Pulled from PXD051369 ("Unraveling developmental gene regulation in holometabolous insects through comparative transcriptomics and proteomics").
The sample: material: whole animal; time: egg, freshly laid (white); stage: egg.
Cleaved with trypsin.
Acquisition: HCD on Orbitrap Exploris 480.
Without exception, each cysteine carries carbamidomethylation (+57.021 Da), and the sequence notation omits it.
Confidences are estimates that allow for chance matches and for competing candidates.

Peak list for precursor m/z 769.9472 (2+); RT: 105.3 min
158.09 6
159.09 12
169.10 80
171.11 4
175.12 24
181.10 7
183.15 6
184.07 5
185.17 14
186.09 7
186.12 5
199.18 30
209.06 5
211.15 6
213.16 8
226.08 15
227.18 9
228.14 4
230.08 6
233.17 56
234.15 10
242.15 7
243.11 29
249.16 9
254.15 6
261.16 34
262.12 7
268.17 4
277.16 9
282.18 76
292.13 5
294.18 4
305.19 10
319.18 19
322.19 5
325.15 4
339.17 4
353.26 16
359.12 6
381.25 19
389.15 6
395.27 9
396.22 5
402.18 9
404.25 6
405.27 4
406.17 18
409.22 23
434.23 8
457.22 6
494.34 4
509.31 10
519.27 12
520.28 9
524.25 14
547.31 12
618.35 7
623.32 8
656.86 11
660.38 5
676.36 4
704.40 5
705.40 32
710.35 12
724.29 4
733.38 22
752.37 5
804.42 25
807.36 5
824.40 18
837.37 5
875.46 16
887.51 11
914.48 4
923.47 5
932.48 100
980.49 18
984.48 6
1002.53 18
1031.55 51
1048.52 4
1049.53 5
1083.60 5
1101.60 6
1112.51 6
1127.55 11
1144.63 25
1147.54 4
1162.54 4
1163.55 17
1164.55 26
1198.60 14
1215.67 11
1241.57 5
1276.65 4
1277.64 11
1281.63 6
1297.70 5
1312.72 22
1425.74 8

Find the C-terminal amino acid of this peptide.
K, lysine.

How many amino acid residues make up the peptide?
A total of 16 residues.

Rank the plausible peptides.
LIPALVGAAGELESAK
Reliability: high, 99%

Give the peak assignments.
199.18 a2; 227.18 b2; 228.14 internal VGA; 282.18 internal IPA; 305.19 y3; 381.25 internal PALV; 434.23 y4; 509.31 internal PALVGA; 656.86 y14++; 676.36 y6; 704.40 y15-H2O++; 733.38 y7; 804.42 y8; 875.46 y9; 932.48 y10; 1031.55 y11; 1144.63 y12; 1215.67 y13; 1312.72 y14

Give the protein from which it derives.
Proteasome-associated protein ECM29-like protein (A0A8R2R823), residues 1347 to 1362.

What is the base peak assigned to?
m/z 932.48, ion y10, the last 10 residues (GAAGELESAK), charge 1+.

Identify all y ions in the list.
y3, y4, y6, y7, y8, y9, y10, y11, y12, y13 and y14.

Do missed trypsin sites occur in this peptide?
No missed sites.